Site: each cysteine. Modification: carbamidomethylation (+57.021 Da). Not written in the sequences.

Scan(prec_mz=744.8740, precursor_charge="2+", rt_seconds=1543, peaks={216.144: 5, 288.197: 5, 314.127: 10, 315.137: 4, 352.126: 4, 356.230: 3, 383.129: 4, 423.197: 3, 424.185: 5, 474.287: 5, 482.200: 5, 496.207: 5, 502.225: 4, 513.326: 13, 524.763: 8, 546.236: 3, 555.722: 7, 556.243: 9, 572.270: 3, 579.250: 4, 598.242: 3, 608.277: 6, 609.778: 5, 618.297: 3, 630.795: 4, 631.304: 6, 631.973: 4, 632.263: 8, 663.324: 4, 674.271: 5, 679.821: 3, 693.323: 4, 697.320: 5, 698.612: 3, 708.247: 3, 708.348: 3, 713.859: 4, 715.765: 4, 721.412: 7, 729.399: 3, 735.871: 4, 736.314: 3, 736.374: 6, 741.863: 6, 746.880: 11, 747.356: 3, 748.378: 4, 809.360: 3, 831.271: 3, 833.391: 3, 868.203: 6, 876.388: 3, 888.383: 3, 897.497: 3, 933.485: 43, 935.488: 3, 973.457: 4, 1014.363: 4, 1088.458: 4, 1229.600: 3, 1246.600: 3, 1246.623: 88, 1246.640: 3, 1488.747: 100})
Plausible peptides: {"EIPTDPDHAPLAGR": 0.90}
Formula: C64H101N19O22
Calculated mass: 1487.7369 Da
Precursor error: -2.3 ppm
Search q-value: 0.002
Source protein: RNA polymerase ECF-type sigma factor (CCNA_02790, A0A0H3CAQ5)
Organism: Caulobacter vibrioides
Stretches of unproven order: E1-I2, P3-T4, P6-D7, H8-R14
Ions assigned: 524.763 [y10²⁺]; 721.412 [y7]; 735.871 [precursor-H2O²⁺]; 736.374 [precursor-NH3²⁺]; 933.485 [y9]; 1229.600 [y12-NH3]; 1246.623 [y12]; 1488.747 [precursor]

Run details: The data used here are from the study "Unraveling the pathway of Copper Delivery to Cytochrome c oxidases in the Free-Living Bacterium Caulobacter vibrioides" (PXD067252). Sample organism: Caulobacter vibrioides NA1000. Recorded for this sample: strain: NA1000; material: whole cells. The proteins were cleaved with trypsin. Which instrument? timsTOF Pro.